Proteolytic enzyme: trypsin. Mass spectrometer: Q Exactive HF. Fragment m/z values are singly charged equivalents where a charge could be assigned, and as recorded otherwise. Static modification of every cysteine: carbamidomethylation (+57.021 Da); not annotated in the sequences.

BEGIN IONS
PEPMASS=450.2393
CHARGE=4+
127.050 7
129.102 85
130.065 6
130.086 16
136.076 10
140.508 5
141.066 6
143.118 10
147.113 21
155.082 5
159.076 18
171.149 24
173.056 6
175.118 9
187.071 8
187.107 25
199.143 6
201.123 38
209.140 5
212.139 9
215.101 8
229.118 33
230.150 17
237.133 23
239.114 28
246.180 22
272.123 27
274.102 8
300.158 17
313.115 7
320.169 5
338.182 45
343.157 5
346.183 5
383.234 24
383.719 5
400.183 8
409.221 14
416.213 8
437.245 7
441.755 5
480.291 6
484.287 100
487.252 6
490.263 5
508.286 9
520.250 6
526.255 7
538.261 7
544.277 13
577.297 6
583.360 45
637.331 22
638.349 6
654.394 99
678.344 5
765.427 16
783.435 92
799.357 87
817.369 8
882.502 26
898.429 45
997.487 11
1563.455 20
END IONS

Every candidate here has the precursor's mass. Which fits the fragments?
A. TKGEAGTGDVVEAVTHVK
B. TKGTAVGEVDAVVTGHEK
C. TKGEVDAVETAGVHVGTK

Answer: A
Ion matches (b and y): 13 for A, 2 for B and 3 for C.

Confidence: 0.99
Peak assignments:
129.102 → y1-H2O
130.086 → y1-NH3
141.066 → internal GT-H2O
147.113 → y1
159.076 → internal GT
171.149 → internal VV-CO
173.056 → internal GD
187.071 → internal GE
187.107 → internal DV-CO
199.143 → internal VV
201.123 → internal VT
209.140 → internal HV-CO
212.139 → b2-H2O
215.101 → internal DV
229.118 → internal VE
230.150 → b2
237.133 → internal HV
239.114 → internal TH
246.180 → y2
272.123 → internal GDV
274.102 → internal TGD
300.158 → internal VEA
320.169 → internal VTH-H2O
338.182 → internal VTH
343.157 → b8-NH3++
400.183 → b9-H2O++
409.221 → internal AVTH
416.213 → b4
441.755 → y8++
484.287 → y4
487.252 → b5
544.277 → b6
583.360 → y5
654.394 → y6
765.427 → y7-H2O
783.435 → y7
799.357 → b9-H2O
817.369 → b9
882.502 → y8
898.429 → b10-H2O
997.487 → b11-H2O